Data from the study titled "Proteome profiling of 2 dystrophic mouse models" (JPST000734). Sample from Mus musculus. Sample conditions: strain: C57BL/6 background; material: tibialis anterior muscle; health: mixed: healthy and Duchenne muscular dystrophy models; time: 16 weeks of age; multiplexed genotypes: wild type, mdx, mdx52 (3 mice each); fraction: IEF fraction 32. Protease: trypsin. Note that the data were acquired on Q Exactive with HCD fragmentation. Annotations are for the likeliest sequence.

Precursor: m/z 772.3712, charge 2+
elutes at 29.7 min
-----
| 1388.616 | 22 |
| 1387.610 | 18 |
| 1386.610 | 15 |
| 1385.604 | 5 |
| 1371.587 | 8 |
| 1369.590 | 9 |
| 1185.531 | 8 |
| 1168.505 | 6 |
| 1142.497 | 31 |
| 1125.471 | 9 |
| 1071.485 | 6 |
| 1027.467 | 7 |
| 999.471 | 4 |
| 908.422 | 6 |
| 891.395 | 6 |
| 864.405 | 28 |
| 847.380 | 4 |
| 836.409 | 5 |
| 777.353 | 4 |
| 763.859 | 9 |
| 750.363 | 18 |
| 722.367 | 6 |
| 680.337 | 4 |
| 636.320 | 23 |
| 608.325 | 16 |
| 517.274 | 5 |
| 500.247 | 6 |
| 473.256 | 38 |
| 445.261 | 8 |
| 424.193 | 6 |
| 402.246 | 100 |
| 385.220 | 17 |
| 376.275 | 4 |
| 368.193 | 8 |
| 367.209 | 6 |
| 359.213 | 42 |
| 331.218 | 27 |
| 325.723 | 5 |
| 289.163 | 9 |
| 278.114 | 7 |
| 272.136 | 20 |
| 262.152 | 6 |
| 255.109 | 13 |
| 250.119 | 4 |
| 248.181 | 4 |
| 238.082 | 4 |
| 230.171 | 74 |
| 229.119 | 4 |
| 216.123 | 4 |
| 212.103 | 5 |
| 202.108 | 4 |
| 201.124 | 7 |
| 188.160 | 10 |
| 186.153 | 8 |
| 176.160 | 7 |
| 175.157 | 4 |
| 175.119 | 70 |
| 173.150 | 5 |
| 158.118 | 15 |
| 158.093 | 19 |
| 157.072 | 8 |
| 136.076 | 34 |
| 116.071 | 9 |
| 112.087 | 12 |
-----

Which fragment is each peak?
m/z 175.119: y1
m/z 289.163: y2
m/z 402.246: y3
m/z 517.274: y4
m/z 680.337: y5
m/z 908.422: y7
m/z 1071.485: y8
m/z 1185.531: y9
m/z 359.213: b1
m/z 473.256: b2
m/z 636.320: b3
m/z 750.363: b4
m/z 864.405: b5
m/z 1027.467: b6
m/z 1142.497: b7
m/z 158.093: y1-NH3
m/z 272.136: y2-NH3
m/z 385.220: y3-NH3
m/z 500.247: y4-NH3
m/z 777.353: y6-NH3
m/z 891.395: y7-NH3
m/z 1168.505: y9-NH3
m/z 847.380: b5-NH3
m/z 1125.471: b7-NH3
m/z 331.218: a1
m/z 445.261: a2
m/z 608.325: a3
m/z 722.367: a4
m/z 836.409: a5
m/z 999.471: a6
m/z 763.859: p-NH3++
m/z 201.124: internal-DL-CO
m/z 229.119: internal-DL
m/z 250.119: internal-NY-CO
m/z 278.114: internal-NY
m/z 112.087: imm(R-NH3)
m/z 136.076: imm(Y)
m/z 230.171: tag ion

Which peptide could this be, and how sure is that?
#1 (tmt)-ENYNNYDLNR (prob. 0.99)

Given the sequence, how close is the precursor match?
The calculated m/z equals 772.3706; accordingly, the error equals +0.8 ppm.

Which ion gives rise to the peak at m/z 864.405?
It is b5 at m/z 864.405: the first 5 residues (ENYNN), charge 1+.